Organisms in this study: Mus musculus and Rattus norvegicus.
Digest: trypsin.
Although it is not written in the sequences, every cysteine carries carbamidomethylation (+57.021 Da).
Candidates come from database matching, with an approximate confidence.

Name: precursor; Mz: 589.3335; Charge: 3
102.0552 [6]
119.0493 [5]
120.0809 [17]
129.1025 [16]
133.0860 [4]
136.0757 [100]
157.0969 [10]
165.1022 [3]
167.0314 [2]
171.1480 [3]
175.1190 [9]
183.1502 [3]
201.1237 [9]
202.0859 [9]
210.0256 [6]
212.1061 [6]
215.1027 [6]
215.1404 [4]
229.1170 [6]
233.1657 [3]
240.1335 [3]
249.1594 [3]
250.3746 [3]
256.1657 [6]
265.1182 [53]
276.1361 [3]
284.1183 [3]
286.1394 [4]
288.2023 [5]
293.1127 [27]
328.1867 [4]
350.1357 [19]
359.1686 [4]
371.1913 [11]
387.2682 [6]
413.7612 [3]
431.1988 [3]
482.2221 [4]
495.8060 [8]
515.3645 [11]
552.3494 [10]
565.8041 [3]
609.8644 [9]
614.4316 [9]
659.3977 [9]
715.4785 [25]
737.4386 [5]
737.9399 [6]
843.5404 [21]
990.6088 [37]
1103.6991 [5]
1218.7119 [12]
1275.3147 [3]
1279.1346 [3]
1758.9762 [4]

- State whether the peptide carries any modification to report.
  Nope.

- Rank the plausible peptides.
  YEGVVDIFQTVKVLR
Probability: 99%
Close rivals: none

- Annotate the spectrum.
  102.0552 imm. E, 120.0809 imm. F, 129.1025 int(GV-CO), 136.0757 imm. Y, 157.0969 int(GV), 175.1190 y(1), 201.1237 int(TV), 215.1027 int(VD), 229.1170 int(DI), 256.1657 int(GVV), 265.1182 a(2), 276.1361 int(FQ), 286.1394 int(EGV), 288.2023 y(2), 293.1127 b(2), 328.1867 int(VDI), 350.1357 b(3), 371.1913 int(GVVD), 387.2682 y(3), 413.7612 y(7)-NH3++, 431.1988 b(4)-H2O, 495.8060 y(8)++, 515.3645 y(4), 552.3494 y(9)++, 609.8644 y(10)++, 614.4316 y(5), 659.3977 y(11)++, 715.4785 y(6), 737.4386 y(13)++, 737.9399 y(13)++ isotope, 843.5404 y(7), 990.6088 y(8), 1103.6991 y(9), 1218.7119 y(10)

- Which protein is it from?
  Receptor-type tyrosine-protein phosphatase S (Ptprs, B0V2N1, Mus musculus), residues 1861 to 1875; the same sequence is also encoded elsewhere (other genes: 2).

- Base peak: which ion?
  The peak at m/z 136.0757 is the ion imm. Y, which here means the immonium ion of tyrosine.

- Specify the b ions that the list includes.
  b2 and b3.